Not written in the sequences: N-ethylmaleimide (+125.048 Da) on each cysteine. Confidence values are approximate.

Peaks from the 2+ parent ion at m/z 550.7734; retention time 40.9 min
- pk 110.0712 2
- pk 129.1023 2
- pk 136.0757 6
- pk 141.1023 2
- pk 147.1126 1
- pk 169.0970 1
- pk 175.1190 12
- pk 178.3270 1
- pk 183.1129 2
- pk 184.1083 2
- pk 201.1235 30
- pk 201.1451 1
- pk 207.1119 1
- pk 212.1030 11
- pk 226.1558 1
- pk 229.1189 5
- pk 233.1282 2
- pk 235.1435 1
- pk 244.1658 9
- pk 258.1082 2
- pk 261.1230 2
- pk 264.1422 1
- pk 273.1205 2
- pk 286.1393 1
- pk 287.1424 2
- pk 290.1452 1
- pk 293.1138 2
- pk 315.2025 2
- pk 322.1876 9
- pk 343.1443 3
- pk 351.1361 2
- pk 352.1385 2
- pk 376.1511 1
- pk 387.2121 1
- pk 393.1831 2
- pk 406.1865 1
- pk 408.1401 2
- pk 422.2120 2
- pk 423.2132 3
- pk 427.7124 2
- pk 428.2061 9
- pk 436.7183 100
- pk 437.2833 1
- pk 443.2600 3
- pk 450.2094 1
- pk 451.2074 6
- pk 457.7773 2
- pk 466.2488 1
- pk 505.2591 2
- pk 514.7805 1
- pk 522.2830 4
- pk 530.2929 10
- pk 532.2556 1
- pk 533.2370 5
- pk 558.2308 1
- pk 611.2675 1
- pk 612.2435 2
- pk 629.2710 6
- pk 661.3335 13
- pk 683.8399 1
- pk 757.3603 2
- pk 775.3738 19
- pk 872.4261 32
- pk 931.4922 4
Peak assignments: 129.10 (y1-H2O+); 141.10 (AP-CO internal); 147.11 (y1+); 169.10 (AP internal); 184.11 (PN-CO internal); 201.12 (a2+); 212.10 (PN internal); 226.16 (y2-H2O+); 229.12 (b2+); 244.17 (y2+); 315.20 (y3+); 343.14 (PNM internal); 427.71 (y9-H2O++); 428.21 (y9-NH3++); 436.72 (y9++); 443.26 (y5+); 530.29 (y6+); 558.23 (PNMSGA internal); 661.33 (y7+); 757.36 (y8-H2O+); 775.37 (y8+); 872.43 (y9+)
Shortlist:
- DLPNMSGAAPK	0.99
Elemental formula: C46H77N13O16S; Precursor error: -0.9 ppm; Explained intensity: 71%

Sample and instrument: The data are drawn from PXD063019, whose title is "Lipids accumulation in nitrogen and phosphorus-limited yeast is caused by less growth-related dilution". Species listed for the study: Yarrowia lipolytica and Rhodotorula toruloides. Sample conditions: strain: IFO0880; material: cells; method: label-free data-dependent acquisition, Orbitrap Fusion Lumos. Digest: trypsin. The method of fragmentation was HCD.